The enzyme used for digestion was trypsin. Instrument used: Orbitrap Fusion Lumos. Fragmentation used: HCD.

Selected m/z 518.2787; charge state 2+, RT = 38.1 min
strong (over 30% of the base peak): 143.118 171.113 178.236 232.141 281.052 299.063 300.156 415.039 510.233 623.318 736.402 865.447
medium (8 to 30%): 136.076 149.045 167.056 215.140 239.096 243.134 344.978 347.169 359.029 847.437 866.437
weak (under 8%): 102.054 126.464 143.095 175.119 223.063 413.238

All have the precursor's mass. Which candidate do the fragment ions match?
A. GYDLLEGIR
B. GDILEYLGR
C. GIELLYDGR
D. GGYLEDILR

Best fit: C
For the b and y ions, the match counts are 1 for A, 2 for B, 10 for C and 1 for D.

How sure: 99%
Fragment matches: immonium E (102.054), immonium Y (136.076), a2 (143.118), b2 (171.113), y1 (175.119), internal-IE-CO (215.140), y2 (232.141), internal-IE (243.134), b3 (300.156), y3 (347.169), b4 (413.238), y4 (510.233), y5 (623.318), y6 (736.402), y7-H2O (847.437), y7 (865.447)